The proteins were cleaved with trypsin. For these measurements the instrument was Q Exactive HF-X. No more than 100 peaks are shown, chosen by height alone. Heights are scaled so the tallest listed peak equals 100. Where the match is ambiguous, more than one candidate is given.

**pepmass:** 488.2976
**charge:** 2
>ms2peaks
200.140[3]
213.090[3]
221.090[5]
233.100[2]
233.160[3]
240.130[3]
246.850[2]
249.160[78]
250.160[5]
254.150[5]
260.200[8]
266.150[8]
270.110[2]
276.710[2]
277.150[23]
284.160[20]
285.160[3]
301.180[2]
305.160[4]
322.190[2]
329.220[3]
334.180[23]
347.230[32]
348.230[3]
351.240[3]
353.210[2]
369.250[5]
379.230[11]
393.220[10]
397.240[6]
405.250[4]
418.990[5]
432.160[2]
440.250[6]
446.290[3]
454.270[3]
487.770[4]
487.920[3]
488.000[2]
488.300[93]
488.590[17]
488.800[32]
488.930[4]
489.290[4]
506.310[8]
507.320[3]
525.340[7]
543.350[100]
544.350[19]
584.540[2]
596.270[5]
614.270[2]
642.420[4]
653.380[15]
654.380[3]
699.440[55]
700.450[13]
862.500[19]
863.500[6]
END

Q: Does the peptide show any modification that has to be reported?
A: None.

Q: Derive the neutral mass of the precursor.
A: In daltons, 974.581, from (m/z − 1.00728) × 2.

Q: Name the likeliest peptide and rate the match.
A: LYGVPVSLK, probability 99%

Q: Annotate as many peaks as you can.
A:
- internal YG, 221.090
- a2+, 249.160
- internal GVP, 254.150
- y2+, 260.200
- internal PVS-H2O, 266.150
- b2+, 277.150
- internal PVS, 284.160
- y3-H2O+, 329.220
- b3+, 334.180
- y3+, 347.230
- y3+ iso1, 348.230
- y4+, 446.290
- precursor++, 488.300
- precursor++ iso1, 488.800
- y5-H2O+, 525.340
- y5+, 543.350
- y5+ iso1, 544.350
- y6+, 642.420
- y7+, 699.440
- y8+, 862.500
- y8+ iso1, 863.500

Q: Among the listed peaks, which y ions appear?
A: y2, y3, y4, y5, y6, y7 and y8.

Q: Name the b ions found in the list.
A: b2 and b3.

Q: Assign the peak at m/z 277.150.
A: The ion b2+ gives the peak at m/z 277.150; it corresponds to the first 2 residues (LY), charge 1+.